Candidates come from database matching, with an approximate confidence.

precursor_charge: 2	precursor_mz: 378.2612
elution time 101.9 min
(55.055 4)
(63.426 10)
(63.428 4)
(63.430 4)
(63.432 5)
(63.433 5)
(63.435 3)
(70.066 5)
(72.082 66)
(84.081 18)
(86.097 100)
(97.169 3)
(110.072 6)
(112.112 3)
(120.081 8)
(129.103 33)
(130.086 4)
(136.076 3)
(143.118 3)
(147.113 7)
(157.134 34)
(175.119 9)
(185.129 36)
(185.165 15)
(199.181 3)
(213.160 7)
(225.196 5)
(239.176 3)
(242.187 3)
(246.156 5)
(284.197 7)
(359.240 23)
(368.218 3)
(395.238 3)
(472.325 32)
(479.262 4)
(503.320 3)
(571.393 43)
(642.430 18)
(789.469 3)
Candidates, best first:
1) LAVILAR, 99%
PTMs: none | Monoisotopic mass: 754.5065 Da | Precursor error: +1.8 ppm | Bonds covered: 6 of 6 | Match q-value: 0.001 | From protein: Probable ubiquitin carboxyl-terminal hydrolase FAF (faf, P55824) | Organism: Drosophila melanogaster | Measured neutral mass: 754.508 Da | Stretches of unproven order: none
Annotation:
* 72.082 = immonium V
* 86.097 = immonium L/I
* 157.134 = a2
* 175.119 = y1
* 185.129 = b2
* 185.165 = VI-CO internal
* 213.160 = VI internal
* 246.156 = y2
* 284.197 = b3
* 359.240 = y3
* 472.325 = y4
* 571.393 = y5
* 642.430 = y6

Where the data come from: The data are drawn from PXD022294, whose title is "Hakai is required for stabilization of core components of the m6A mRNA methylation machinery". The material is from Drosophila melanogaster. Sample details: strain: S2R+; material: cells; genotype: control knockdown (lacZ dsRNA). Digestion: trypsin. Run on Q Exactive Plus, fragmented with HCD.